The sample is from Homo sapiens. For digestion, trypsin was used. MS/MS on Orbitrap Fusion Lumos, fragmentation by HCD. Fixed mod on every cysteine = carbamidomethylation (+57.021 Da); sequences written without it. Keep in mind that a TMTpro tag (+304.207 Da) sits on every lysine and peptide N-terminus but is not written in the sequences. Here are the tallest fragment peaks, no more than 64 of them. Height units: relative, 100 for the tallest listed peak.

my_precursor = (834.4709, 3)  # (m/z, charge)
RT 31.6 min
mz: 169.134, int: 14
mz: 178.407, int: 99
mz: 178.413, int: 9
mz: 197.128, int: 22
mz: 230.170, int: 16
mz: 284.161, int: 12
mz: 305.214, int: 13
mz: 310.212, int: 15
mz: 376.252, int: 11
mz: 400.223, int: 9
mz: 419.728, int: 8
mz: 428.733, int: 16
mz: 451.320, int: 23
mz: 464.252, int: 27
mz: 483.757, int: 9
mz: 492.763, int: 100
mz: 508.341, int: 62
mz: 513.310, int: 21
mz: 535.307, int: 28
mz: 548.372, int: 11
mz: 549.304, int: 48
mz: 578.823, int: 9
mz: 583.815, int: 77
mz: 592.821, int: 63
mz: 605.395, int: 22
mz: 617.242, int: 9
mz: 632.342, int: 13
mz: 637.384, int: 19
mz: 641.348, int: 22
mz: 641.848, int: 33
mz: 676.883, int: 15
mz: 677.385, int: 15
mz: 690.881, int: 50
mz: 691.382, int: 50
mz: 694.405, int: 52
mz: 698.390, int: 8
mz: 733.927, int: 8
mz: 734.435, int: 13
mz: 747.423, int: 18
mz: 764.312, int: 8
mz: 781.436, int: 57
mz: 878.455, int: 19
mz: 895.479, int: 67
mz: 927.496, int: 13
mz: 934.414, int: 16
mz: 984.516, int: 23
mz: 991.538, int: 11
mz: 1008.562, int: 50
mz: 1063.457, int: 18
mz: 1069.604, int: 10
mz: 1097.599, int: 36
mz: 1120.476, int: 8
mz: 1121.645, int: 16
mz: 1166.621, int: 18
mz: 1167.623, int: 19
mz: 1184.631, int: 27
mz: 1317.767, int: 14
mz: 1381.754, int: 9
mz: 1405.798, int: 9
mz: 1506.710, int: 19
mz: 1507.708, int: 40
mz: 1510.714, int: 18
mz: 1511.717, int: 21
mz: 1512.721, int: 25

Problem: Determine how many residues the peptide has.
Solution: A total of 20 residues.

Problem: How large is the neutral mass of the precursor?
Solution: 2500.391 Da, calculated as (m/z − 1.00728) × 3.

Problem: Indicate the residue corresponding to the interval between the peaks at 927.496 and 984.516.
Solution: The residue matching the gap of 57.020 is glycine (G), residue mass 57.021.

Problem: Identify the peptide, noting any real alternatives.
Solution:
  AHQGTGAGISPVILNSGEGK | 0.99

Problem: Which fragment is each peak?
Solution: internal PV-28 169.134; internal PV 197.128; internal SPV 284.161; tag ion 305.214; internal PVI 310.212; b1 376.252; b5^2+ 400.223; b6-18^2+ 419.728; b6^2+ 428.733; y1 451.320; b7^2+ 464.252; b8-18^2+ 483.757; b8^2+ 492.763; y2 508.341; b2 513.310; b9^2+ 549.304; b10-18^2+ 583.815; b10^2+ 592.821; b11-18^2+ 632.342; y3 637.384; b11^2+ 641.348; b11^2+ iso1 641.848; y4-17 677.385; b12^2+ 690.881; b12^2+ iso1 691.382; y4 694.405; b4 698.390; b13^2+ 747.423; y5 781.436; y6-17 878.455; y6 895.479; b7 927.496; b8 984.516; y7-17 991.538; y7 1008.562; a9 1069.604; b9 1097.599; y8 1121.645; b10-18 1166.621; b10-18 iso1 1167.623; b10 1184.631; y10 1317.767

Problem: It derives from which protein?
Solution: mRNA-decapping enzyme 1B (DCP1B, Q8IZD4), residues 138 to 157.

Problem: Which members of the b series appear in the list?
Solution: b1, b2, b4, b5, b6, b7, b8, b9, b10, b11, b12 and b13.

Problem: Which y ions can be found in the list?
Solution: y1, y2, y3, y4, y5, y6, y7, y8 and y10.

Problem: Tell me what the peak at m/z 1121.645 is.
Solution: mz=1121.645; ion=y8; description=the last 8 residues (ILNSGEGK), charge 1+